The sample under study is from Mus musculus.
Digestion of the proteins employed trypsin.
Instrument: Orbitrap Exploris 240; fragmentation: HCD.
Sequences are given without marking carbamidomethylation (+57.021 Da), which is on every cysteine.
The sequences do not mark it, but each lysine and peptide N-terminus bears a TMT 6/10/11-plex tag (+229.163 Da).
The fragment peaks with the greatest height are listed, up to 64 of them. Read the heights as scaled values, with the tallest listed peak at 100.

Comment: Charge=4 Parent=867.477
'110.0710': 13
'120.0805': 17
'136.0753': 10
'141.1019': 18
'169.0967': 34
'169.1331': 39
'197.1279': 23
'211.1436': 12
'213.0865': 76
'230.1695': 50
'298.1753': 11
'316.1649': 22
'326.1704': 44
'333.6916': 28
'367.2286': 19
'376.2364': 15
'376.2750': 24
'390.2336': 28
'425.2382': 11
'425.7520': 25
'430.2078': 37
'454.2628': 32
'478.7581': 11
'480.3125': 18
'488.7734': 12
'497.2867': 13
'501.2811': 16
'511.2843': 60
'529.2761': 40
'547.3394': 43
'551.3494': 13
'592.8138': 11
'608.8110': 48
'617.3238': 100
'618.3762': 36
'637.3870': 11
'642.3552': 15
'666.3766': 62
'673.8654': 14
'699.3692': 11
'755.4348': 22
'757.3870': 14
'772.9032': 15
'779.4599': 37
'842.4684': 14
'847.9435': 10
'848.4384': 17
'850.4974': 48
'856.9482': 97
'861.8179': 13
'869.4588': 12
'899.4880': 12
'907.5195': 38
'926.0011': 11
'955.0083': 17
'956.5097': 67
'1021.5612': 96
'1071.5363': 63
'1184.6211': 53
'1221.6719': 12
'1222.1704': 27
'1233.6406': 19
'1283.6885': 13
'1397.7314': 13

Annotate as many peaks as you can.
376.28 is y1; 547.34 is y3; 618.38 is y4; 755.43 is y5; 842.47 is y6; 899.49 is y7; 956.51 is y8; 478.76 is y8++; 1071.54 is y9; 1184.62 is y10; 592.81 is y10++; 1283.69 is y11; 1397.73 is y12; 699.37 is y12++; 772.90 is y13++; 856.95 is y15++; 955.01 is y17++; 367.23 is b1; 480.31 is b2; 551.35 is b3; 666.38 is b4; 333.69 is b4++; 779.46 is b5; 390.23 is b5++; 850.50 is b6; 425.75 is b6++; 907.52 is b7; 454.26 is b7++; 1021.56 is b8; 511.28 is b8++; 1233.64 is b10; 617.32 is b10++; 673.87 is b11++; 847.94 is y15-H2O++; 848.44 is y15-NH3++; 608.81 is b10-NH3++; 141.10 is int PA-CO; 169.10 is int PA; 169.13 is int PV-CO; 197.13 is int PV; 211.14 is int LP; 213.09 is int PD; 316.16 is int PAF; 326.17 is int PDL; 425.24 is int PDLV; 430.21 is int PAFN; 529.28 is int PAFNV; 642.36 is int PAFNVI; 110.07 is immonium H; 120.08 is immonium F; 230.17 is intact tag

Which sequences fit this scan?
HIADLAGNPDLVLPVPAFNVIN[+0.9840]GGSHAGNK
ID confidence: almost certain, 99%